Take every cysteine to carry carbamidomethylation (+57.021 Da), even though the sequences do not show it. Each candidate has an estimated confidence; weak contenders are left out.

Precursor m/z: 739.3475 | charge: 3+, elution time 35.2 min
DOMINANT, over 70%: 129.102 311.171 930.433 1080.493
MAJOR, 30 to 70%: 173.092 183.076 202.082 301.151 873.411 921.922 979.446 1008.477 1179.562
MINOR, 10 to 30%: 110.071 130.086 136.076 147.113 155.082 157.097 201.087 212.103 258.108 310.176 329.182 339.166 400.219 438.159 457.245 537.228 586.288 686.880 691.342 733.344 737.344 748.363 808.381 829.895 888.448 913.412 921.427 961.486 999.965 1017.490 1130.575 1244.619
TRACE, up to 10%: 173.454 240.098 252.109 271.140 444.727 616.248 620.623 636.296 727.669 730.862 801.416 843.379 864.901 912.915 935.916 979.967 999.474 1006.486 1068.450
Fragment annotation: 147.113 [y1 +K], 310.176 [y2 +Y], 457.245 [y3 +F], 586.288 [y4 +E], 801.416 [y6 +SK], 888.448 [y7 +S], 444.727 [y7++], 1017.490 [y8 +E], 1130.575 [y9 +L], 1244.619 [y10 +N], 691.342 [y11++ +H], 748.363 [y12++ +N], 829.895 [y13++ +Y], 873.411 [y14++ +S], 930.433 [y15++ +N], 979.967 [y16++ +V], 1008.477 [y17++ +G], 201.087 [b2 +EA], 258.108 [b3 +G], 129.102 [y1-H2O], 130.086 [y1-NH3], 999.474 [y8-H2O], 864.901 [y14-NH3++], 921.427 [y15-H2O++], 921.922 [y15-NH3++], 999.965 [y17-NH3++], 183.076 [b2-H2O], 240.098 [b3-H2O], 339.166 [b4-H2O], 1068.450 [b10-H2O], 173.092 [a2], 733.344 [parent-H2O+++], 157.097 [internal GV], 202.082 [internal NS], 252.109 [internal NH], 271.140 [internal GVN], 301.151 [internal VNS], 110.071 [imm(H)], 136.076 [imm(Y)]
What it could be:
#1 EAGVNSYNHNLESSKEFYK (confidence 99%)
Mods: none | Formula: C97H142N26O34 | Share of listed intensity explained: 64% | Organism: Sulfurospirillum multivorans

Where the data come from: Species in the dataset: Sulfurospirillum multivorans and Sulfurospirillum cavolei NBRC 109482. Sample conditions: material: cells; extract: crude extract, short SDS gel cleanup. Enzyme used for proteolysis: trypsin. Spectra were recorded on Orbitrap Fusion using HCD fragmentation.